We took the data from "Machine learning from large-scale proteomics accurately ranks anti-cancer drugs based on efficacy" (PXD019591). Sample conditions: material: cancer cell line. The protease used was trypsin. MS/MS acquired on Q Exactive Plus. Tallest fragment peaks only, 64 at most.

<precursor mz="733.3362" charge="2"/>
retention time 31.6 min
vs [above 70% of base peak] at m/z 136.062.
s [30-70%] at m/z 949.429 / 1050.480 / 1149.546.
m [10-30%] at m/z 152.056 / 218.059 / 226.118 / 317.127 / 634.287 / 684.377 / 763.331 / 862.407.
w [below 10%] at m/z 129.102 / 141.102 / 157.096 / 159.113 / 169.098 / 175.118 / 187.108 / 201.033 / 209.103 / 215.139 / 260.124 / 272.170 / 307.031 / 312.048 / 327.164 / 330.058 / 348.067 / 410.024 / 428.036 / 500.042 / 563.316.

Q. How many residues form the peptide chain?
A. A total of 14 residues.

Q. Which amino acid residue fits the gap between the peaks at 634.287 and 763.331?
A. Gap of 129.044 observed, consistent with residue mass 129.043 for glutamate (E).

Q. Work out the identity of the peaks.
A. 1050.480 is y10; 949.429 is y9; 1149.546 is y11; 317.127 is b3; 218.059 is b2; 763.331 is y7; 634.287 is y6; 862.407 is y8; 175.118 is y1; 159.113 is internal SV-CO; 187.108 is internal SV; 169.098 is internal SV-H2O

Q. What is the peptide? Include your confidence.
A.
1. GC(cam)VVTSVESNSNGR (secure)

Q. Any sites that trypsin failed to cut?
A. None.

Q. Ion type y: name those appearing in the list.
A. y1, y6, y7, y8, y9, y10 and y11.

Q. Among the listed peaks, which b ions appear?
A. b2 and b3.

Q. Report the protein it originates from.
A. Pleckstrin (PLEK, P08567), residues 294 to 307.